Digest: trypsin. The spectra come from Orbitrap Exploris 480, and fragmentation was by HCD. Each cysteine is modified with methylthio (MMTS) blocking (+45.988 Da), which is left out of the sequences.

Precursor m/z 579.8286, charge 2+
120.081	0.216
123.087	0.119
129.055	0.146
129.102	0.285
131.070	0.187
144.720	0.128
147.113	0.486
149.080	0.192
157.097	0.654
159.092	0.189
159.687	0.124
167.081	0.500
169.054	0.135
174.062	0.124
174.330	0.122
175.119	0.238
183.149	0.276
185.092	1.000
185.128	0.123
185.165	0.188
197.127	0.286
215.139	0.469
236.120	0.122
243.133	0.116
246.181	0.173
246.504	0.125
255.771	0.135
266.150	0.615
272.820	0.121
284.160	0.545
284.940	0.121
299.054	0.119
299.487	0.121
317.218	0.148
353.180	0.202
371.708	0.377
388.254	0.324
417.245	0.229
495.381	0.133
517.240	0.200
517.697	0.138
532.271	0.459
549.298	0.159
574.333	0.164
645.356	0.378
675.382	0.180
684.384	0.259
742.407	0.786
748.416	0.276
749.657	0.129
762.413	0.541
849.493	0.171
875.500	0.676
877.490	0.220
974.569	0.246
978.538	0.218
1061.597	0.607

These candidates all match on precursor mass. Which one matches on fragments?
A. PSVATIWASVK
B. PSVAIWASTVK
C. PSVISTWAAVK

Option C, PSVISTWAAVK. Compare the matched b and y ions: 7 for A, 7 for B and 12 for C.

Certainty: 0.99
Peak annotations:
ion	m/z
b2	185.09
y8	875.50
a2	157.10
b3-H2O	266.15
y10	1061.60
b3	284.16
y7	762.41
b2-H2O	167.08
y1	147.11
y4	388.25
y1-H2O	129.10
y9	974.57
imm. W	159.09
y6	675.38
y2	246.18
y5	574.33
y3	317.22